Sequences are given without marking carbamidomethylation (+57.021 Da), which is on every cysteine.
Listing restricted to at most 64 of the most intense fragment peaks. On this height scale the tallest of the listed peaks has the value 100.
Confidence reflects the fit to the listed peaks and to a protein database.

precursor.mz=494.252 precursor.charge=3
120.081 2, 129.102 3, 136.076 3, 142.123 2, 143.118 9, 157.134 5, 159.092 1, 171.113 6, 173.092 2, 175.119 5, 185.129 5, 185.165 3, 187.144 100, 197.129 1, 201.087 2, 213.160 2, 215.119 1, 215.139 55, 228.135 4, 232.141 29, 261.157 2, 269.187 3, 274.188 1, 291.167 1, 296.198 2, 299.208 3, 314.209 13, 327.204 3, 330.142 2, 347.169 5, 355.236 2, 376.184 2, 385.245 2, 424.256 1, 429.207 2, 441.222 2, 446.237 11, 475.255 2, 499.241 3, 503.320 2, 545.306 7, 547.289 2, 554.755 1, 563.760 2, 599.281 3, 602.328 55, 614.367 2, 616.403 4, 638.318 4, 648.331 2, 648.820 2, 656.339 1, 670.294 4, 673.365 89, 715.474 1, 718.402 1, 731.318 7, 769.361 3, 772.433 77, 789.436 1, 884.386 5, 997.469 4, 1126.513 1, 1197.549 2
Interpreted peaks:
a2+	157.134
y1+	175.119
b2+	185.129
b4+	355.236
y6-H2O++	376.184
y3+	441.222
y8++	499.241
y9-H2O++	554.755
y9++	563.760
y10++	599.281
y11++	648.820
y5+	670.294
y6+	769.361
y7+	884.386
y8+	997.469
y9+	1126.513
y10+	1197.549
Rank 1: IAVAELDVNDHER
P(correct): 90%
Runners-up: none
Molecular formula: C62H101N19O23
Matched intensity: 9%
Bonds covered: 9 of 12
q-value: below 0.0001
Protein: Uncharacterized oxidoreductase Rv0945 (Rv0945, P9WGR7)
Protein's organism: Mycobacterium tuberculosis
Measured neutral mass: 1479.734 Da
Probably co-isolated: TLVAGVVDGR, 2+, precursor 493.79. Ions: b2+ 215.139, y2+ 232.141, b3+ 314.209, y3+ 347.169, b4+ 385.245, y4+ 446.237, y5+ 545.306, y6+ 602.328, y7+ 673.365, y8+ 772.433

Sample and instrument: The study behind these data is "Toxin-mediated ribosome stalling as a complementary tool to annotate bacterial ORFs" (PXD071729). Species: Mycobacterium tuberculosis H37Rv. Enzyme used for proteolysis: trypsin. The instrument used was Orbitrap Eclipse.